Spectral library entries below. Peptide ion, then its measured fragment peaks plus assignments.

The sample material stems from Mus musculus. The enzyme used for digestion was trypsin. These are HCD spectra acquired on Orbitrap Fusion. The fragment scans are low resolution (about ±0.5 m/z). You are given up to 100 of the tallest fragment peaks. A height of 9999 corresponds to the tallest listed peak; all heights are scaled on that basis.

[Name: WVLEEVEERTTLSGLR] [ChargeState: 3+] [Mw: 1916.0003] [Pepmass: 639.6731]
# mz Intensity annotation
129.14 998
130.02 679
157.05 806 y1-H2O
158.97 1581 immonium W
187.11 819
199.16 799
213.07 552
227.14 894
228.18 778
241.20 940
258.11 2495 a2
286.12 1023 b2
326.27 265
327.18 438 y3-H2O
354.11 266
371.79 832
375.09 307
383.34 302
432.08 278 y4
445.30 224
452.23 345 y8^2
476.67 272
480.86 234
483.28 289
516.85 495 y9^2
522.15 406
559.49 310
581.22 469 y10^2
581.93 368
587.49 320
631.01 1172 y11^2
686.55 460
688.38 614
689.39 863
695.59 1582 y12^2
730.67 371
742.40 628
747.23 420
760.07 1979 y13^2
760.88 725
786.51 339
816.56 9999 y14^2
817.36 1462
851.41 622
852.35 721
866.22 2453 y15^2
866.95 749
901.68 281
906.09 292
950.50 364
951.61 570
952.60 1622
978.43 296
1022.55 188
1023.51 155
1049.40 189
1050.50 475
1051.52 493
1068.77 161
1131.49 129
1146.51 154
1149.57 153
1154.30 159
1178.74 144
1190.34 153
1215.61 158
1231.90 115
1556.80 132
Conf.: 99%

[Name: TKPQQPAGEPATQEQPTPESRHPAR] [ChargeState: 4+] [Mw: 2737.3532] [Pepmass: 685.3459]
# mz Intensity annotation
129.06 1188
141.14 327
156.97 9999 y1-H2O
158.05 295
169.07 420
175.02 426 y1
212.19 173
221.07 148
226.10 353
230.12 779 b2
252.14 183
258.17 246
354.10 828
355.12 748
359.09 270
362.27 462 y6^2
363.20 215
383.29 210
419.81 375
429.16 322
430.08 385
466.48 258
469.06 237
475.33 475 y8^2
505.79 394
574.45 4262 y10^2
575.21 781
583.30 472 b5
589.81 413
595.52 1867
601.51 3327 y16^3
629.86 980
638.47 2494 y11^2 or y17-H2O^3
639.21 876
681.98 1116
702.90 2788 y12^2
703.83 952
708.15 737
758.45 612
766.98 1855 y13^2
767.93 607
808.60 679
809.39 471
817.56 2361 y14^2
818.53 920
853.02 923 y15^2
892.67 523
901.59 2658 y16^2
902.40 1238
909.35 249
937.39 1704 b9
938.41 571 b9 M+1
994.64 356 y18^2
1021.23 168
1070.07 232
1077.59 106
1078.55 466 y20^2
1079.34 337
1080.16 231
1103.52 119
1105.50 337 b11
1106.49 196 b11 M+1
1107.66 104
1130.69 121
Conf.: 99%